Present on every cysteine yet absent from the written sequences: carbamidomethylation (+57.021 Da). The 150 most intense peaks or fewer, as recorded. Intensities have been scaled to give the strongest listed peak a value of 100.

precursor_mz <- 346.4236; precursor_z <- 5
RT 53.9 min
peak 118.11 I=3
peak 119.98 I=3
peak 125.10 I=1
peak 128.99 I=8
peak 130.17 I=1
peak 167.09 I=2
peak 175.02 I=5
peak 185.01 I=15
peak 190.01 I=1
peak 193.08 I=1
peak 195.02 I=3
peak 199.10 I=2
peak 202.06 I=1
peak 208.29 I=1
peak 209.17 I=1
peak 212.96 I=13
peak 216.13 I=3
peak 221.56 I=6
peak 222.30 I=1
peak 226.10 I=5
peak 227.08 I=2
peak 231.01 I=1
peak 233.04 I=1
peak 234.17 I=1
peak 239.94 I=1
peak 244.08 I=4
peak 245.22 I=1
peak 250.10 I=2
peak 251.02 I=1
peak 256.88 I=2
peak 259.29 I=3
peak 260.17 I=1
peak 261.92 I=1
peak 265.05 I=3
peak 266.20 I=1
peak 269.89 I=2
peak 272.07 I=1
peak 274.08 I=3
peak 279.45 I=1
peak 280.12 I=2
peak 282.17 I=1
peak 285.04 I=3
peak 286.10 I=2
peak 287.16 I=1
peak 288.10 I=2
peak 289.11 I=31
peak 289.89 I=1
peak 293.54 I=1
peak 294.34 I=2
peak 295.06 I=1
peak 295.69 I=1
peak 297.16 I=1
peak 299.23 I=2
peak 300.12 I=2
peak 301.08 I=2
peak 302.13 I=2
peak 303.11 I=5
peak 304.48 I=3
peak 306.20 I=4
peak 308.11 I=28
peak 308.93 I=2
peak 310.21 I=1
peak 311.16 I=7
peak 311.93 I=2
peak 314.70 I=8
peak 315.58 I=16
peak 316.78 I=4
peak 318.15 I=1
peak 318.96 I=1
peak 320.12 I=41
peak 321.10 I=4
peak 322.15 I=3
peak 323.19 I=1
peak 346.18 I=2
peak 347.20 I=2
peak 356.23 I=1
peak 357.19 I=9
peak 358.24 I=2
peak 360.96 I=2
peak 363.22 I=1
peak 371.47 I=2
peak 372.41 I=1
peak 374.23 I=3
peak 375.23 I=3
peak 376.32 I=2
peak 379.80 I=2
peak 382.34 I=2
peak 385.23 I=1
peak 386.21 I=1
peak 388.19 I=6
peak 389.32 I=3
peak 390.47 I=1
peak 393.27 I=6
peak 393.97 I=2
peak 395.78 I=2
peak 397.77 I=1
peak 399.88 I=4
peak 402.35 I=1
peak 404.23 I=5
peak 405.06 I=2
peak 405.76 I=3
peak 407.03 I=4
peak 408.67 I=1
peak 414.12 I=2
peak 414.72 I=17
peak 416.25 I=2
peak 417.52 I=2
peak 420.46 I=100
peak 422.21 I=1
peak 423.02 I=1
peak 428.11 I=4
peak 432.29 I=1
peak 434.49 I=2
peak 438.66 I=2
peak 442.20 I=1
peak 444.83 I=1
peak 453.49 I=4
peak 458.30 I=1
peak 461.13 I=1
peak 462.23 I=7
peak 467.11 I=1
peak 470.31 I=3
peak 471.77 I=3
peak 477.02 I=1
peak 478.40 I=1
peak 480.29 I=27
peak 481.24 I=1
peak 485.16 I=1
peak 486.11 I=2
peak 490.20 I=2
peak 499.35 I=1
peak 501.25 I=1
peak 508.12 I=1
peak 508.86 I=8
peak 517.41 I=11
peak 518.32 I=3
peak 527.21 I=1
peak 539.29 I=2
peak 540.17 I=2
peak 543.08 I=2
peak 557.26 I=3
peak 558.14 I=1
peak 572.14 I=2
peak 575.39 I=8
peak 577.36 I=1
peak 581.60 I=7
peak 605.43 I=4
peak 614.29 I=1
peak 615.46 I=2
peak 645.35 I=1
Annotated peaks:
175.02	y1+
303.11	y2+
420.46	y10+++
244.08	b2+
357.19	b3+
470.31	b4+
517.41	y4+ or y8++
119.98	F immonium
358.24	b3+ iso1
Candidates, best first:
1. DKIIPKQFLKTIKR	99%
Theoretical neutral mass: 1727.0822 Da; Precursor error: -0.3 ppm; Explained intensity: 23%; Organism: Schizosaccharomyces pombe; Neutral mass: 1727.082 Da; Cleavage: one end was not made by the enzyme

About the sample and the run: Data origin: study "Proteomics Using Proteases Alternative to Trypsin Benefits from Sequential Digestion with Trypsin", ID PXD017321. Organism(s): Schizosaccharomyces pombe OY26. Sample details: strain: oy26; material: whole cell lysate; extract: in-gel digest with AspN. Proteins were proteolysed with Asp-N. Fragmentation: CID; instrument: LTQ Orbitrap Elite. The fragment scans are low resolution (about ±0.5 m/z).